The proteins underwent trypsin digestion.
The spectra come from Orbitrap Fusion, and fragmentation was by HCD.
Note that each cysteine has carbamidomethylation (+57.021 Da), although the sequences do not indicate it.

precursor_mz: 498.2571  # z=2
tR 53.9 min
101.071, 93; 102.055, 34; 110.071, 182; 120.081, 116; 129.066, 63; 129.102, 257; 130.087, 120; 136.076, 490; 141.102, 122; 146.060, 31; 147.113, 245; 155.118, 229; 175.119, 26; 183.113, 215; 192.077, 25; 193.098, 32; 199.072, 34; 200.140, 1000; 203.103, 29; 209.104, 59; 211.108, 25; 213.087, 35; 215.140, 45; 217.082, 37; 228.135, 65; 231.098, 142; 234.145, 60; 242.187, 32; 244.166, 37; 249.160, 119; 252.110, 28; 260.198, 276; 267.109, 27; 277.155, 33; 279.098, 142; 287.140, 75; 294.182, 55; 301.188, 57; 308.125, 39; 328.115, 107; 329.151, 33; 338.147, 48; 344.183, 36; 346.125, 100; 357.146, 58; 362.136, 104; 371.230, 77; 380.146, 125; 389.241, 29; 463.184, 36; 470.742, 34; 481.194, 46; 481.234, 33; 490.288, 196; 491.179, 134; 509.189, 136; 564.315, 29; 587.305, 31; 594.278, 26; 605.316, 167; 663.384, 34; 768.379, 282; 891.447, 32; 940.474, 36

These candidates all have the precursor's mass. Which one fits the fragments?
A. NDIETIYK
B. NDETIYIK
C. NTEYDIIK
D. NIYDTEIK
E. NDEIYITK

Choice D (NIYDTEIK).

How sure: confident
Peak assignments:
102.06 → E immonium
129.10 → y1-H2O
130.09 → y1-NH3
136.08 → Y immonium
147.11 → y1
199.07 → DT-H2O internal
200.14 → a2
203.10 → TE-CO internal
211.11 → b2-NH3
213.09 → TE-H2O internal
217.08 → DT internal
228.14 → b2
231.10 → TE internal
242.19 → y2-H2O
249.16 → IY-CO internal
260.20 → y2
277.16 → IY internal
279.10 → YD internal
328.12 → DTE-H2O internal
344.18 → TEI internal
346.13 → DTE internal
362.14 → YDT-H2O internal
371.23 → y3-H2O
380.15 → YDT internal
389.24 → y3
490.29 → y4
509.19 → YDTE internal
587.31 → y5-H2O
605.32 → y5
768.38 → y6